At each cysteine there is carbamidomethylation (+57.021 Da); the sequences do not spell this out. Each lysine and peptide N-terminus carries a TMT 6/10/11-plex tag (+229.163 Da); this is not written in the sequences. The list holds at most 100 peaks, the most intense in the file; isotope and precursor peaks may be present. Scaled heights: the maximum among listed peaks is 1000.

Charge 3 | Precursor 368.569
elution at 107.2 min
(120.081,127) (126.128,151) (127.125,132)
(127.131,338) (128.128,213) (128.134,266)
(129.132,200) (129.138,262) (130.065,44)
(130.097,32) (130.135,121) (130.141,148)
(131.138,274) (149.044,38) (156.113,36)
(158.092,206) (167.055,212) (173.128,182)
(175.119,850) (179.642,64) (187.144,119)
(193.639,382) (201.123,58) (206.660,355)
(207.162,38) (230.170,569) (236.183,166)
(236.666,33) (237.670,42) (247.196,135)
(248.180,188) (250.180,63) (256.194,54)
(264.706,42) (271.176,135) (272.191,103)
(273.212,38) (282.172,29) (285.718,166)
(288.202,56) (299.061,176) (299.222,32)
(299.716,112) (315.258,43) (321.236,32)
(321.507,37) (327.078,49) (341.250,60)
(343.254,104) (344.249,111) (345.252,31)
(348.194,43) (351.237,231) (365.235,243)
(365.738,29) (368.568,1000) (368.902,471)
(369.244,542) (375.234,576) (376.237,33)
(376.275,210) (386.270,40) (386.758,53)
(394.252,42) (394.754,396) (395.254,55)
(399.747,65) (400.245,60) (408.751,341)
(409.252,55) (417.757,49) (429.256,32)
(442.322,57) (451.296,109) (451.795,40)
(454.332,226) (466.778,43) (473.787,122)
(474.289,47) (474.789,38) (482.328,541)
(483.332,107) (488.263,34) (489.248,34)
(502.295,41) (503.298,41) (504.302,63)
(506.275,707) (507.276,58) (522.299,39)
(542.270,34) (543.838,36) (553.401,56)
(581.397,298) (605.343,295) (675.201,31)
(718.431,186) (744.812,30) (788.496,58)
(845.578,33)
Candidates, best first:
  RLVMSIR (confidence 0.99)
Mods: only the fixed ones
Elemental formula: C45[13C]4H91N14[15N]O11S
Share of listed intensity explained: 64%
Bonds covered: 6 of 6
Peaks accounted for: reporter ion 126.128, reporter ion 127.125, reporter ion 127.131, reporter ion 128.128, reporter ion 128.134, reporter ion 129.132, reporter ion 129.138, reporter ion 130.135, reporter ion 130.141, reporter ion 131.138, y1-NH3+ 158.092, internal SI-CO 173.128, y1+ 175.119, b1++ 193.639, internal SI 201.123, cleaved tag 230.170, b2++ 250.180, y2-NH3+ 271.176, y2+ 288.202, b3++ 299.716, b4++ 365.235, b4++ iso1 365.738, parent+++ 368.568, parent+++ iso1 368.902, y3+ 375.234, y3+ iso1 376.237, b1+ 386.270, b5-H2O++ 399.747, b5-H2O++ iso1 400.245, b5++ 408.751, b5++ iso1 409.252, b2-NH3+ 482.328, b2-NH3+ iso1 483.332, y4-H2O+ 488.263, y4-NH3+ 489.248, y4+ 506.275, y4+ iso1 507.276, b3-NH3+ 581.397, y5+ 605.343, y6+ 718.431

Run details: Sample: Homo sapiens. Sample conditions: material: lung tissue; clinical group: never-smoker lung adenocarcinoma without EGFR or ALK alteration; extract: tryptic peptides, high-pH reversed-phase fraction, global proteome; fraction: 19. Protease: trypsin. Instrument: Q Exactive, HCD.